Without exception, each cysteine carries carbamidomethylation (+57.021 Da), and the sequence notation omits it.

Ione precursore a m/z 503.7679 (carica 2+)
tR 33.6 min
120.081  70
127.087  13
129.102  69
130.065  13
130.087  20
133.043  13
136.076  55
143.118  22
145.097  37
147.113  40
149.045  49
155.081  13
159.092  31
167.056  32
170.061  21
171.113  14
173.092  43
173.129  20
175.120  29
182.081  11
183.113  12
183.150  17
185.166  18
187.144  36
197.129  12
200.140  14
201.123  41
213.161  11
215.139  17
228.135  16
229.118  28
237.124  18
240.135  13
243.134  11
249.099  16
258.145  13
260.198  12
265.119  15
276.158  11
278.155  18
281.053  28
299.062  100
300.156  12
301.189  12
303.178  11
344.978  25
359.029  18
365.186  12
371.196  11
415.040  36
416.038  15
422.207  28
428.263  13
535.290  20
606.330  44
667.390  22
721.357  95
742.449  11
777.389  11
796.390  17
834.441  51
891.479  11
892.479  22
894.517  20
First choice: ATIDALGSMK
ID confidence: 0.99
Other contenders: none in contention
Mods: none | Theoretical neutral mass: 1005.5165 Da | Observed mass: 1005.521 Da
Peak assignments: 129.102 [y(1)-18], 130.087 [y(1)-17], 145.097 [a(2)], 147.113 [y(1)], 155.081 [b(2)-18], 173.092 [b(2)], 240.135 [LGS-18 internal], 258.145 [LGS internal], 278.155 [y(2)], 300.156 [IDA internal], 365.186 [y(3)], 422.207 [y(4)], 535.290 [y(5)], 606.330 [y(6)], 721.357 [y(7)], 834.441 [y(8)]

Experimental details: The digest was prepared with trypsin. Acquisition details: instrument LTQ Orbitrap, fragmentation HCD.